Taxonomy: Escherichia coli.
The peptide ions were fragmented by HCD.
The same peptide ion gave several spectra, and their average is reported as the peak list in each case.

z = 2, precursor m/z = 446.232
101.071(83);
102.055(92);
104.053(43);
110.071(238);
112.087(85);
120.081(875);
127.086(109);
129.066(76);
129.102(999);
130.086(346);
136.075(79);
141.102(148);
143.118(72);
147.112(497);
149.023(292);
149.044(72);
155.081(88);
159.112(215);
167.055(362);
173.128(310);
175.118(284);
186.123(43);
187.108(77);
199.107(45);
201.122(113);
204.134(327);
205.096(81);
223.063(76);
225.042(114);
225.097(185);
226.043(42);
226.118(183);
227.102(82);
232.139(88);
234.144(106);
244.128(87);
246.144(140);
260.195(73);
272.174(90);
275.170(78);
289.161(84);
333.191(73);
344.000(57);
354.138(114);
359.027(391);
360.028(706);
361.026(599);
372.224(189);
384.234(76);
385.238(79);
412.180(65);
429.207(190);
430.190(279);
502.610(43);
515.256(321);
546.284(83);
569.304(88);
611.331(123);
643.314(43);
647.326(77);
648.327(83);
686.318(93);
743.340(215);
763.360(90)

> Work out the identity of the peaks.
147.11 y1 +K; 204.13 y2 +G; 275.17 y3 +A; 372.22 y4 +P; 648.33 y6 +EF; 763.36 y7 +D; 244.13 b2 +KD; 129.10 y1-H2O; 130.09 y1-NH3; 186.12 y2-H2O; 187.11 y2-NH3; 226.12 b2-H2O; 227.10 b2-NH3; 102.06 immonium E; 120.08 immonium F

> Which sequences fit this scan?
KDEFPAGK 99%

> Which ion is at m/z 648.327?
m/z 648.327 corresponds to y6, i.e. the last 6 residues (EFPAGK), charge 1+.